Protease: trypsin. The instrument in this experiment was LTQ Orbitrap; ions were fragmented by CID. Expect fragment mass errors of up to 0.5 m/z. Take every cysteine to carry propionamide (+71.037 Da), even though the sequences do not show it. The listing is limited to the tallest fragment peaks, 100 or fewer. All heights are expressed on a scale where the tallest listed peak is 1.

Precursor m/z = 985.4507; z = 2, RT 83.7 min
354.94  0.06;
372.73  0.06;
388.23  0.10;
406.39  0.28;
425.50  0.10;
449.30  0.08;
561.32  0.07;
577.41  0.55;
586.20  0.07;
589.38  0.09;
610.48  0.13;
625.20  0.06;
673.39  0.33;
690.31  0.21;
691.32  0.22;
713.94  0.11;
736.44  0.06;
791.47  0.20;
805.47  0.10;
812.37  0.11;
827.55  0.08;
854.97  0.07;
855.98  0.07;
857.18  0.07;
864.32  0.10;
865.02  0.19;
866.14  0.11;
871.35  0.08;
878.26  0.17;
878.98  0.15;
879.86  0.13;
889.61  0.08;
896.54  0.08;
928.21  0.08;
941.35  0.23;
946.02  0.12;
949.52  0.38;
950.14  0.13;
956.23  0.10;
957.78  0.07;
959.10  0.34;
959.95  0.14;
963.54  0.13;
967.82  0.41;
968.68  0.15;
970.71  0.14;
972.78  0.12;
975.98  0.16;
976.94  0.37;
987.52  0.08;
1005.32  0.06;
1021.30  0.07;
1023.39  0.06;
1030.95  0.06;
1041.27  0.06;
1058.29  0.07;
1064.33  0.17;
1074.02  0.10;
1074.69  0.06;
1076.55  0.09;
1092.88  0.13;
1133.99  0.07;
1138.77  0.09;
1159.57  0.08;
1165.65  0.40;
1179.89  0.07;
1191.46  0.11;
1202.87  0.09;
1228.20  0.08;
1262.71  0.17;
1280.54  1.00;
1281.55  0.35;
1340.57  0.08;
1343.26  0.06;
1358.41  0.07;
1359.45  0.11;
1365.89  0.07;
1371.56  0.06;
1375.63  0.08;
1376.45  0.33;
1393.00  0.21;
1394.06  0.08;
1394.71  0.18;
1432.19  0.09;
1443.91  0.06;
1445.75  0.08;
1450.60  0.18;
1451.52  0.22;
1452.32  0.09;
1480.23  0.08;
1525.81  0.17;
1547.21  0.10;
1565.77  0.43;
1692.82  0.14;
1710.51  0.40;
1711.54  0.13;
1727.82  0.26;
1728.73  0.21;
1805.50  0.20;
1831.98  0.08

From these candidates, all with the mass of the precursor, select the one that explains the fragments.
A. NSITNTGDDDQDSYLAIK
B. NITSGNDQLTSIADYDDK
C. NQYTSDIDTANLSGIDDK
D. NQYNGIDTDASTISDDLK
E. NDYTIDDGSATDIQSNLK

Answer: D
Series b and y, matched ions: 2 for A, 1 for B, 6 for C, 20 for D and 7 for E.

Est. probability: 99%
Explained peaks: y7 = 791.47 | y9 = 949.52 | y10 = 1064.33 | y11 = 1165.65 | y14 = 1450.60 | y16 = 1727.82 | b3 = 406.39 | b7 = 805.47 | b9 = 1021.30 | b16 = 1710.51 | b3-H2O = 388.23 | b16-H2O = 1692.82 | y5 or b5 = 577.41 | b6-NH3 or y6-NH3 = 673.39 | b6 or y6 = 690.31 | y8 or a8 = 878.26 | b12-H2O or y12-H2O = 1262.71 | y12 or b12 = 1280.54 | parent-H2O++ = 976.94 | b16 M+1 = 1711.54 | y16 M+1 = 1728.73